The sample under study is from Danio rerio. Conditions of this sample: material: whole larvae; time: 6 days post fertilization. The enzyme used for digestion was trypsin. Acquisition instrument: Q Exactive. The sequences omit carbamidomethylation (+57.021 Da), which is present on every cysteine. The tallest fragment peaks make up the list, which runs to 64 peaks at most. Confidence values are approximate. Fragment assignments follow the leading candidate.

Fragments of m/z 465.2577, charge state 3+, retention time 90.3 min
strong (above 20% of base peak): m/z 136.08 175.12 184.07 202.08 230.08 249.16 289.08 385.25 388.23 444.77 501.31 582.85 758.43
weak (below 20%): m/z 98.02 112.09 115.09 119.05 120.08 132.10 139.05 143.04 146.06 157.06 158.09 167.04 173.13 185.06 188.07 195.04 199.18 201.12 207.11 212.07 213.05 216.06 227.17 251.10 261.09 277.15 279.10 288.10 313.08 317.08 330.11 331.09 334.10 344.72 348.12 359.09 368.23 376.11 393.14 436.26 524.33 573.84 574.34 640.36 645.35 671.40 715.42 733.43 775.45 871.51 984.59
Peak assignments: 175.12: y1, 385.25: y3, 344.72: y5++, 775.45: y6, 388.23: y6++, 444.77: y7++, 501.31: y8++, 582.85: y9++, 640.36: y10++, 230.08: b2, 393.14: b3, 158.09: y1-NH3, 368.23: y3-NH3, 524.33: y4-NH3, 671.40: y5-NH3, 758.43: y6-NH3, 871.51: y7-NH3, 436.26: y7-NH3++, 573.84: y9-H2O++, 574.34: y9-NH3++, 212.07: b2-H2O, 213.05: b2-NH3, 376.11: b3-NH3, 202.08: a2, 173.13: int. LS-CO, 199.18: int. LL-CO, 201.12: int. LS, 227.17: int. LL, 249.16: int. YL-CO, 251.10: int. DY-CO, 277.15: int. YL, 279.10: int. DY, 112.09: imm. R-NH3, 120.08: imm. F, 136.08: imm. Y
Top candidate: NDYLLSFRPIR (99%)
Formula: C64H100N18O17 | Calculated monoisotopic mass: 1392.7514 Da | Bonds covered: 8 of 10 | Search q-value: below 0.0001 | Protein match: Crystallin, beta B1,-like 2 (crybb1l2, A7E2K5) | Location: 106-116 | Protein's organism: Danio rerio | Order not shown by the fragments: F7-R8, P9-I10